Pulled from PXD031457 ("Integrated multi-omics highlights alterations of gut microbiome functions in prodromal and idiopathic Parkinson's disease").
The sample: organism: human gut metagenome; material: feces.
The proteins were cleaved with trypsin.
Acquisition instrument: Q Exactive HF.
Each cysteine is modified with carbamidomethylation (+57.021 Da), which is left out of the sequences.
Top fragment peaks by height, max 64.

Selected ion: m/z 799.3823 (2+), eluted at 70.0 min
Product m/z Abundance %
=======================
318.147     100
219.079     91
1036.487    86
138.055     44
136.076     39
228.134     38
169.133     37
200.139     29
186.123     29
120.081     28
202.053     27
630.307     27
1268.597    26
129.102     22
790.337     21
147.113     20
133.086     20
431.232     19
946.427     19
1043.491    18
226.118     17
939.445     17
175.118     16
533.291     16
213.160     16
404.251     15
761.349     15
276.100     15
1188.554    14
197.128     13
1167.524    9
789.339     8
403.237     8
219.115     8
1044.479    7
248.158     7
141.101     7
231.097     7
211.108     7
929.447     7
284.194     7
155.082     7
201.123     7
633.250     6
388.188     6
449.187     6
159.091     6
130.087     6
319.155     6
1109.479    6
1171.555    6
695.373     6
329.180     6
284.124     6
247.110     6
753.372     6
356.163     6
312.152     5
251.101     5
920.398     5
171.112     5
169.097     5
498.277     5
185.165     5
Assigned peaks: y1 (147.11), y2 (248.16), y4 (404.25), y5 (533.29), y7 (753.37), y9 (939.45), y10 (1036.49), y11 (1167.52), b2 (219.08), b3 (318.15), b4 (431.23), y1-H2O (129.10), y1-NH3 (130.09), b2-CH4SO (155.08), b5-CH4SO (498.28), a4 (403.24), internal-PGE (284.12), internal-PGEGYE (633.25), Y immonium (136.08), b3 13C (319.16)
Possible sequences: {"AM(+15.99)VLMPGEGYEGVTK": "99%"}
Molecular formula: C69H112N16O23S2 | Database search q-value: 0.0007 | Neutral mass: 1596.750 Da | Order not shown by the fragments: A1-M2, G7-E8, G9-Y10, G12-V13